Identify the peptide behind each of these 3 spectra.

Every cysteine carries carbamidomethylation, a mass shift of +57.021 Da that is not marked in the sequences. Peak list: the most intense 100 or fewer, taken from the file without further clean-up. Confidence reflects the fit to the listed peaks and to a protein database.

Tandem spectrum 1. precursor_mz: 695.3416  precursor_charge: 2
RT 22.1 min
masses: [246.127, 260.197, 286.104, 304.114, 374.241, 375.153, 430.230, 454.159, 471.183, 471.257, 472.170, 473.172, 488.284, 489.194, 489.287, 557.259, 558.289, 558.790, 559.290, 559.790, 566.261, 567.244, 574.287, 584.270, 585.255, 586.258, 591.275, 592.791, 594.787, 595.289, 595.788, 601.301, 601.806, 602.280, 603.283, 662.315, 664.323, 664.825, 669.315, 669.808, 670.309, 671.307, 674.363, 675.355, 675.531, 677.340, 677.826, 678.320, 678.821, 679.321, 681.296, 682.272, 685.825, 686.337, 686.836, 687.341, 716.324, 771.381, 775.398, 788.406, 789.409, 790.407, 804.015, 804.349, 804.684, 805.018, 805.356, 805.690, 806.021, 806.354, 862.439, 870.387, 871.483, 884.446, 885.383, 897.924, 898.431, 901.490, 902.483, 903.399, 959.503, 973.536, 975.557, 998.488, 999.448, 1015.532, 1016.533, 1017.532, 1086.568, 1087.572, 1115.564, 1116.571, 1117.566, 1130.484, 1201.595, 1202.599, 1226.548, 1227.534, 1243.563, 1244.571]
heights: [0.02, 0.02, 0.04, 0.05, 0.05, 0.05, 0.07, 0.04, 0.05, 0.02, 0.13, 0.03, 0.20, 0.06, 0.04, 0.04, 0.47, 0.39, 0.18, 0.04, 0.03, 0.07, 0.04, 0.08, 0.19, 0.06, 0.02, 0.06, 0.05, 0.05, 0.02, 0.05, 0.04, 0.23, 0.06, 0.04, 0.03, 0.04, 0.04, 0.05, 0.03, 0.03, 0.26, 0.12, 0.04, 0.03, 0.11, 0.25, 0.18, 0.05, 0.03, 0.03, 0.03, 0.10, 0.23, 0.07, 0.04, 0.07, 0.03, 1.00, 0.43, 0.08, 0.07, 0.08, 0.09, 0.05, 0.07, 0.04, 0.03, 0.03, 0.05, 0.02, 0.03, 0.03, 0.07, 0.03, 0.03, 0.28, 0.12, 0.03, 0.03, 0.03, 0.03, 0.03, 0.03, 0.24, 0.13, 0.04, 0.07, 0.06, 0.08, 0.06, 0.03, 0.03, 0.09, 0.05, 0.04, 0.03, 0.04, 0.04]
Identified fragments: y2 +LK = 260.20, y3 +N = 374.24, y4 +N = 488.28, y5 +W = 674.36, y6 +N = 788.41, y7 +I = 901.49, y8 +N = 1015.53, y9 +A = 1086.57, y10 +D = 1201.60, y10^2+ = 601.30, b3 +TSD = 304.11, b4 +A = 375.15, b5 +N = 489.19, b6 +I = 602.28, b7 +N = 716.32, b10 +WNN = 1130.48, b11 +L = 1243.56, y4-17 = 471.26, y6-17 = 771.38, y10-17^2+ = 592.79, b3-18 = 286.10, b5-18 = 471.18, b5-17 = 472.17, b6-18 = 584.27, b6-17 = 585.26, b8-17 = 885.38, b11-17 = 1226.55, a6 = 574.29, precursor-18^2+ = 686.34, precursor-17^2+ = 686.84, b5-17 M+1 = 473.17, y4 M+1 = 489.29, b6-17 M+1 = 586.26, y10^2+ M+1 = 601.81, b6 M+1 = 603.28, precursor-17^2+ M+1 = 687.34, y6 M+1 = 789.41, y6 M+2 = 790.41, y8 M+1 = 1016.53, y8 M+2 = 1017.53, y9 M+1 = 1087.57, y10 M+1 = 1202.60, b11 M+1 = 1244.57
Peptide: TSDANINWNNLK
Est. probability: 0.99
Modified residues: none
Bond coverage: 10 of 11
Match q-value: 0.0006

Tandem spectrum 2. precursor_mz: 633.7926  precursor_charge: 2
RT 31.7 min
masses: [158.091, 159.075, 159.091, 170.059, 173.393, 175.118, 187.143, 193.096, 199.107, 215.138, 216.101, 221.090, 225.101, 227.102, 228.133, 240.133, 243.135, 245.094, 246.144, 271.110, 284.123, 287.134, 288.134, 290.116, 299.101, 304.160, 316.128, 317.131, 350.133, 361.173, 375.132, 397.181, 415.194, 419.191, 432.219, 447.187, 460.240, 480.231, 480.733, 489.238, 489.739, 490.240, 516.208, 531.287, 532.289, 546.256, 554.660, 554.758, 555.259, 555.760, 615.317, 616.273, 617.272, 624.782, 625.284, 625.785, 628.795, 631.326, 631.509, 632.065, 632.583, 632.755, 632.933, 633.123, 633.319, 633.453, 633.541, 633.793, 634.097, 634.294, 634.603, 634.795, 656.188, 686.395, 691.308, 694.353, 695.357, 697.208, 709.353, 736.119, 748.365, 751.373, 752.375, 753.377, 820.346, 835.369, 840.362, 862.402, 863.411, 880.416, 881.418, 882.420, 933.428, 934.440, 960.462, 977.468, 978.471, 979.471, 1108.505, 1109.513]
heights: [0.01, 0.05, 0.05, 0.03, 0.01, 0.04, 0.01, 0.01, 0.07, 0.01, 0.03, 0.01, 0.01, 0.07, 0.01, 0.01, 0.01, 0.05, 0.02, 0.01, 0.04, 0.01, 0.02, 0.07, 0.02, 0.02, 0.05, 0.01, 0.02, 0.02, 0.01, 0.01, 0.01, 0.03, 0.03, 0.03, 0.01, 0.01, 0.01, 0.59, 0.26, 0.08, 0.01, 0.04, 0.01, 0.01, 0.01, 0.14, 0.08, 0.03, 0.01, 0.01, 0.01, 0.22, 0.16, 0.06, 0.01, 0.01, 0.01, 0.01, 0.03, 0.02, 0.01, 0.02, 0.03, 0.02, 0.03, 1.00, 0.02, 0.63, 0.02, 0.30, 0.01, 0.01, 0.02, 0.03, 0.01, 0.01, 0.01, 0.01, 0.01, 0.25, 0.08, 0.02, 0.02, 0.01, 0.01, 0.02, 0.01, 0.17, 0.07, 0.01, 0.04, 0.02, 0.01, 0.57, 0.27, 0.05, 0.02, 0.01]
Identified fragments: y1 +R = 175.12, y2 +E = 304.16, y3 +Q = 432.22, y4 +V = 531.29, y5 +Y = 694.35, y6 +G = 751.37, y7 +E = 880.42, y8 +P = 977.47, y8^2+ = 489.24, y9 +M = 1108.51, y9^2+ = 554.76, b2 +SA = 159.08, b3 +M = 290.12, b5 +PE = 516.21, b8 +GYV = 835.37, y1-17 = 158.09, y2-17 = 287.13, y3-17 = 415.19, y7-18 = 862.40, y8-18^2+ = 480.23, precursor-18^2+ = 624.78, precursor^2+ = 633.79, internal-GY-28 = 193.10, internal-PE-28 = 199.11, internal-GY = 221.09, internal-PE = 227.10, internal-VQ = 228.13, internal-PEG = 284.12, internal-EGY = 350.13, internal-PEGY = 447.19, internal-PEGYV = 546.26, y8-18^2+ M+1 = 480.73, y8^2+ M+1 = 489.74, y8^2+ M+2 = 490.24, y4 M+1 = 532.29, y9^2+ M+1 = 555.26, y9^2+ M+2 = 555.76, precursor-18^2+ M+1 = 625.28, precursor-18^2+ M+2 = 625.79, precursor^2+ M+1 = 634.29, precursor^2+ M+2 = 634.80, y5 M+1 = 695.36, y6 M+1 = 752.38, y6 M+2 = 753.38, y7-18 M+1 = 863.41, y7 M+1 = 881.42, y7 M+2 = 882.42, y8 M+1 = 978.47, y8 M+2 = 979.47, y9 M+1 = 1109.51
Peptide: SAMPEGYVQER
Est. probability: 0.99
Modified residues: none
Bond coverage: 9 of 10
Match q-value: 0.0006

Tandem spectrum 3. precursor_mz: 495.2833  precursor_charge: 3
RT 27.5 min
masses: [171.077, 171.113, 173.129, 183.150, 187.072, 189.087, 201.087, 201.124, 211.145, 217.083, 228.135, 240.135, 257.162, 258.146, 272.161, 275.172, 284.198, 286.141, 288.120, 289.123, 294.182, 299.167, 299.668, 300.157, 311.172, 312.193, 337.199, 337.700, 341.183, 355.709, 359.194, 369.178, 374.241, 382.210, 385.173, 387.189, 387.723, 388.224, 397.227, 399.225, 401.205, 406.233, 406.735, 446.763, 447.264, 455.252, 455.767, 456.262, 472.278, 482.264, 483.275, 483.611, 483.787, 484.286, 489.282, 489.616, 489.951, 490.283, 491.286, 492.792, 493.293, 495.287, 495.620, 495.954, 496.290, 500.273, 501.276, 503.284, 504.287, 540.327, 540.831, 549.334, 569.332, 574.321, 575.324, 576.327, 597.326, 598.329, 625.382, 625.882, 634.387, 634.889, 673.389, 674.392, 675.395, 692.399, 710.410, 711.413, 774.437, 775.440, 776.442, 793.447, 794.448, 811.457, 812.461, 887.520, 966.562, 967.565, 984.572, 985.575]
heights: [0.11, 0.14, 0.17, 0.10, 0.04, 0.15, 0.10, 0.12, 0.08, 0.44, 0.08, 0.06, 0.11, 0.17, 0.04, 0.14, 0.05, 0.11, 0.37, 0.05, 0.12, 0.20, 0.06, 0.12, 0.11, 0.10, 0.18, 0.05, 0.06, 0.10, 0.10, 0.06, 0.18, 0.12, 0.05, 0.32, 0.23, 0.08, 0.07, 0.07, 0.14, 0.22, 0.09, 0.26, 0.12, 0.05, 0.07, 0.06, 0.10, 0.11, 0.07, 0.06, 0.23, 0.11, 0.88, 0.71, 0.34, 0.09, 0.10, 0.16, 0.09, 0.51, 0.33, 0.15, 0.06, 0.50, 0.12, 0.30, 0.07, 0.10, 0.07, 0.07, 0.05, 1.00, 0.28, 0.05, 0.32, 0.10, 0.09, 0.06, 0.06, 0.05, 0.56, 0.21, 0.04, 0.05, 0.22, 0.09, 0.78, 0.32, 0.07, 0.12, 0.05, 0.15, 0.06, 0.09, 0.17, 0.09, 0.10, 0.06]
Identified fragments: y2 +QK = 275.17, y3 +V = 374.24, y4 +E = 503.28, y5 +A = 574.32, y6 +V = 673.39, y6^2+ = 337.20, y7 +T = 774.44, y7^2+ = 387.72, y8 +L = 887.52, y9 +P = 984.57, y9^2+ = 492.79, y10^2+ +L = 549.33, y12^2+ +AV = 634.39, b2 +TD = 217.08, b3 +A = 288.12, b4 +V = 387.19, b5 +L = 500.27, b6 +P = 597.33, b7 +L = 710.41, b8 +T = 811.46, y2-18 = 257.16, y2-17 = 258.15, y9-18 = 966.56, y9-18^2+ = 483.79, y10-18^2+ = 540.33, y12-18^2+ = 625.38, b4-18 = 369.18, b5-18 = 482.26, b7-18 = 692.40, b8-18 = 793.45, a2 = 189.09, a4 = 359.19, a5 = 472.28, a6 = 569.33, precursor-18^3+ = 489.28, precursor^3+ = 495.29, internal-AV = 171.11, internal-TV-28 = 173.13, internal-LP-28 = 183.15, internal-DA = 187.07, internal-AE = 201.09, internal-TV = 201.12, internal-LP = 211.15, internal-VQ = 228.14, internal-TVA = 272.16, internal-AVL = 284.20, internal-DAV = 286.14, internal-PLT-18 = 294.18, internal-VAE = 300.16, internal-PLT = 312.19, internal-DAVL = 399.23, internal-TVAE = 401.21, b3 M+1 = 289.12, y6^2+ M+1 = 337.70, y7^2+ M+1 = 388.22, y9-18^2+ M+1 = 484.29, precursor-18^3+ M+1 = 489.62, precursor-18^3+ M+2 = 489.95, precursor-18^3+ M+3 = 490.28, y9^2+ M+1 = 493.29, precursor^3+ M+1 = 495.62, precursor^3+ M+2 = 495.95, precursor^3+ M+3 = 496.29, b5 M+1 = 501.28, y4 M+1 = 504.29, y10-18^2+ M+1 = 540.83, y5 M+1 = 575.32, y5 M+2 = 576.33, b6 M+1 = 598.33, y12-18^2+ M+1 = 625.88, y12^2+ M+1 = 634.89, y6 M+1 = 674.39, y6 M+2 = 675.40, b7 M+1 = 711.41, y7 M+1 = 775.44, y7 M+2 = 776.44, b8-18 M+1 = 794.45, b8 M+1 = 812.46, y9-18 M+1 = 967.57, y9 M+1 = 985.58
Peptide: TDAVLPLTVAEVQK
Est. probability: 0.99
Modified residues: none
Bond coverage: 11 of 13
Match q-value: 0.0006

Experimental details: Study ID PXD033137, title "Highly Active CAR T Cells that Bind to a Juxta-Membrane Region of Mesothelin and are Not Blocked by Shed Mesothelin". Sample source (organism): Homo sapiens. Shed MSLN isolated from ascites on an SS1P immunotoxin anti-MSLN affinity column (NHS-Sepharose), eluted at pH 3.0, fractionated, trypsin digested; LC-MS/MS on Orbitrap Fusion. enzyme=trypsin. Analysis was carried out on Orbitrap Fusion.